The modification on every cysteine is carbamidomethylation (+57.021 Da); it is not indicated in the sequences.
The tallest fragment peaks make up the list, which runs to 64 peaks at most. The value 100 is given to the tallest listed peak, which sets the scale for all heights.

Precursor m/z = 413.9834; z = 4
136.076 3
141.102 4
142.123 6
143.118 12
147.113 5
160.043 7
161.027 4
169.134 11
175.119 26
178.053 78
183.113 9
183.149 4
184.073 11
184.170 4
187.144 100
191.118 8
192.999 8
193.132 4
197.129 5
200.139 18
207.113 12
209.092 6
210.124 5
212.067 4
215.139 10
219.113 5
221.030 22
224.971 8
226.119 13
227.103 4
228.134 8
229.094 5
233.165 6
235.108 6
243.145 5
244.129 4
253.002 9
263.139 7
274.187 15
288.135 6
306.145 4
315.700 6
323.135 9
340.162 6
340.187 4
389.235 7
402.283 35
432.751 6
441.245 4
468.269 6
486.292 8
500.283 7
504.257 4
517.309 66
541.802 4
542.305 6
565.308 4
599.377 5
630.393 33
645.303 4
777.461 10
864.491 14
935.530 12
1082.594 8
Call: TLNNKFASFIDKVR
Reliability: 0.99
Modifications: none | Molecular formula: C75H121N21O21 | Calculated mass: 1651.9046 Da | Error: -0.1 ppm | Intensity explained: 61% | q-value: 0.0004 | Measured neutral mass: 1651.904 Da | Order taken from the database: T1-L2, N3-K5
Matched peaks:
187.144	a(2)
517.309	y(4)
402.283	y(3)
630.393	y(5)
175.119	y(1)
200.139	int LN-CO
274.187	y(2)
864.491	y(7)
207.113	int SF-CO
935.530	y(8)
777.461	y(6)
215.139	b(2)
1082.594	y(9)
228.134	int LN
191.118	int FA-CO
389.235	y(6)^2+
500.283	y(4)-NH3
432.751	y(7)^2+
288.135	int FAS-H2O
468.269	y(8)^2+
235.108	int SF
315.700	y(5)^2+
229.094	int NN
219.113	int FA
197.129	b(2)-H2O
243.145	int NK
244.129	int DK
541.802	y(9)^2+
504.257	int NNKF
193.132	y(3)-NH3^2+
306.145	int FAS

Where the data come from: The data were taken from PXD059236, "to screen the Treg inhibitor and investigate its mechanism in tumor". This one is from Homo sapiens. The sample: strain: HEK293T expressing RUNX1-Clu-Myc; genotype: overexpression of RUNX1-Clu-Myc; treatment: MG132 then Lanatoside C; dose: MG132 5 µM; time: MG132 1 h, then Lanatoside C 6 h. Proteins were subjected to digestion with trypsin. MS/MS on Orbitrap Fusion Lumos, fragmentation by HCD.